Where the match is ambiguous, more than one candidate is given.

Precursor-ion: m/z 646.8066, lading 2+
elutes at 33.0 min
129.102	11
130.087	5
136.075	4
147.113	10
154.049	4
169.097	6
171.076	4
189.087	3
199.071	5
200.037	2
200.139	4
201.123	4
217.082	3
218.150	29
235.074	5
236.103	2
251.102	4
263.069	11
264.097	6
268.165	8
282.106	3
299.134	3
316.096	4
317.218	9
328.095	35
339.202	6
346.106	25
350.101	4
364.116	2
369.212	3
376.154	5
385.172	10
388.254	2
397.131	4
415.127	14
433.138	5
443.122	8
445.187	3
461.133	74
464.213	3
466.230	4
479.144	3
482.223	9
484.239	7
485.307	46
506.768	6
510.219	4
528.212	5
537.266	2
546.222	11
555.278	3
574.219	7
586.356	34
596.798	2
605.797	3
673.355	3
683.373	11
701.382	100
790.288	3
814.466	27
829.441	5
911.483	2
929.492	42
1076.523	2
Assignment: ESM(ox)DIDTPAVAK (confidence 99%)
Mods: oxidation on M3; Elemental formula: C53H89N13O22S; Theoretical neutral mass: 1291.5966 Da; Mass error: +1.6 ppm; Intensity explained: 76%; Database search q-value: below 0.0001; Protein: 26S proteasome regulatory subunit RPN2 (SMACR_08623, A0A8S8ZDR2); Measured neutral mass: 1291.599 Da
Ions assigned: 147.11 = y_1, 218.15 = y_2, 317.22 = y_3, 388.25 = y_4, 485.31 = y_5, 586.36 = y_6, 701.38 = y_7, 814.47 = y_8, 929.49 = y_9, 1076.52 = y_10, 217.08 = b_2, 364.12 = b_3, 479.14 = b_4, 129.10 = y_1-H2O, 130.09 = y_1-NH3, 200.14 = y_2-H2O, 201.12 = y_2-NH3, 683.37 = y_7-H2O, 911.48 = y_9-H2O, 199.07 = b_2-H2O, 346.11 = b_3-H2O, 461.13 = b_4-H2O, 574.22 = b_5-H2O, 790.29 = b_7-H2O, 189.09 = a_2, 169.10 = internal-PA, 235.07 = internal-SM(ox), 263.07 = internal-M(ox)D, 268.17 = internal-PAV, 339.20 = internal-PAVA, 350.10 = internal-SM(ox)D, 369.21 = internal-TPAV, 376.15 = internal-M(ox)DI, 385.17 = internal-DTPA

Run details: The sample was obtained from Sordaria macrospora. The sample: strain: R19027 (wild type); genotype: wild type; genome: PRJNA391581; material: mycelium; time: 7 days; medium: BMM liquid medium; method: trypsin digestion, pH 8. Proteins were cut into peptides with trypsin.